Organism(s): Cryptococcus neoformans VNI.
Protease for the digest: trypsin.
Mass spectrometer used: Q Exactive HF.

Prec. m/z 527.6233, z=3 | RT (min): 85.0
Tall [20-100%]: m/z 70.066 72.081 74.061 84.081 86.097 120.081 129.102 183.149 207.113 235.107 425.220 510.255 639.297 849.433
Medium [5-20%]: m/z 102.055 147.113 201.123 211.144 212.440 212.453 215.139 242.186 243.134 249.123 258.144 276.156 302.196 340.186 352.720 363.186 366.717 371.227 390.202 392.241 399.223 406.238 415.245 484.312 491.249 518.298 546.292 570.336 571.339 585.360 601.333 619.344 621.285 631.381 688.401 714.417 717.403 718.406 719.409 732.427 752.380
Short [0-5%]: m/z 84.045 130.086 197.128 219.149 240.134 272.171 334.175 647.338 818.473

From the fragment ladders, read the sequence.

The precursor at m/z 527.6233, charge 3+, has a neutral mass of 1579.848 Da.

y series (read from the C-terminus; start 19.018, water plus a proton):
y1 147.113: +128.095 = K
y2 276.156: +129.043 = E
y3 363.186: +87.030 = S
y4 510.255: +147.069 = F
y5 639.297: +129.042 = E
y6 752.380: +113.083 = L/I
y7 849.433: +97.053 = P
Taking the last y ion from MH+ leaves 731.42 = a gap (residues unknown)

The b ions, taken from the N-terminus, build up from a proton (1.007):
b2 242.186: +241.179 = maybe K + L/I; order not shown
b3 371.227: +129.041 = E
b4 484.312: +113.085 = L/I
b5 631.381: +147.069 = F
b6 732.427: +101.046 = T

Together the steps give (241.179 Da)ELFTPLEFSEK, with each open stretch written as its mass. Each L may be isoleucine.

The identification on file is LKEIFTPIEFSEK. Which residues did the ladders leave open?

The gap of 241.179 is LK, calculated 241.179.
Whole peptide: calculated 1579.850 Da, measured 1579.848.

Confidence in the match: confident
Identified fragments: 70.066 is P immonium, 74.061 is y(1)++, 84.045 is E-H2O immonium, 84.081 is K-NH3 immonium, 86.097 is L/I immonium, 102.055 is E immonium, 120.081 is F immonium, 129.102 is y(1)-H2O+, 130.086 is y(1)-NH3+, 147.113 is y(1)+, 183.149 is internal PI-CO, 207.113 is internal FS-CO, 211.144 is internal PI, 215.139 is internal EI-CO, 235.107 is internal FS, 242.186 is b(2)+, 243.134 is internal EI, 249.123 is internal FT, 258.144 is y(2)-H2O+, 276.156 is y(2)+, 340.186 is internal PIE, 363.186 is y(3)+, 366.717 is b(6)++, 371.227 is b(3)+, 390.202 is internal EIF, 406.238 is b(7)-H2O++, 415.245 is b(7)++, 425.220 is y(7)++, 484.312 is b(4)+, 491.249 is internal EIFT, 510.255 is y(4)+, 518.298 is internal KEIF, 601.333 is b(10)-NH3++, 621.285 is y(5)-H2O+, 631.381 is b(5)+, 639.297 is y(5)+, 714.417 is b(6)-H2O+, 732.427 is b(6)+, 752.380 is y(6)+, 849.433 is y(7)+